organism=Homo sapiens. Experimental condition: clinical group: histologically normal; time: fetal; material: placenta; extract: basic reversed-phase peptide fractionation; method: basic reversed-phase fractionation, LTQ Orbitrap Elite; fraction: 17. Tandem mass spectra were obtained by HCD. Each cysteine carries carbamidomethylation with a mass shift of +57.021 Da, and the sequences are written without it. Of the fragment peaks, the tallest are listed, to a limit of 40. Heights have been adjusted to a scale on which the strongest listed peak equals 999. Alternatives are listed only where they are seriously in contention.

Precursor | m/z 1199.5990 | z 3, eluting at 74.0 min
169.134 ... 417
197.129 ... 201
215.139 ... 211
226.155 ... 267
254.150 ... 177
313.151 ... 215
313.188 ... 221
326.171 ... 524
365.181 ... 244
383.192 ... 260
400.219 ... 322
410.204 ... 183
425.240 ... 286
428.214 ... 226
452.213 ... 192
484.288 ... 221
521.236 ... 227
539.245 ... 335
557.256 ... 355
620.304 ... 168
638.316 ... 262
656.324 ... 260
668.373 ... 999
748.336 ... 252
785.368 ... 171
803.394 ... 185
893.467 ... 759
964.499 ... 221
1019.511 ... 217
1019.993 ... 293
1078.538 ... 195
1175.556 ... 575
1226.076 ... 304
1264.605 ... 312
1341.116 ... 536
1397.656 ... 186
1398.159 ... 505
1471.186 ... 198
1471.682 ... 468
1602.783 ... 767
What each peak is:
254.150: internal-GPV
313.151: internal-PSQ
326.171: internal-PVE
383.192: internal-GPVE
400.219: a(5)
410.204: b(5)-H2O
425.240: internal-PVEV
428.214: b(5)
484.288: y(4)
539.245: b(6)-H2O
557.256: b(6)
638.316: b(7)-H2O
656.324: b(7)
668.373: y(6)
803.394: b(8)
1019.511: y(18)++
Matches:
* SSGPVEVFITETPSQPNSHPIQWNAPQPSHISK [fairly confident]
PTMs: none
Molecular formula: C160H242N44O51
Theoretical neutral mass: 3595.7696 Da
Error: +1.6 ppm
Bonds covered: 7 of 32
Order not fixed by the main ion series: S1-V5, I9-Q15, P16-Q27, P28-S29, H30-K33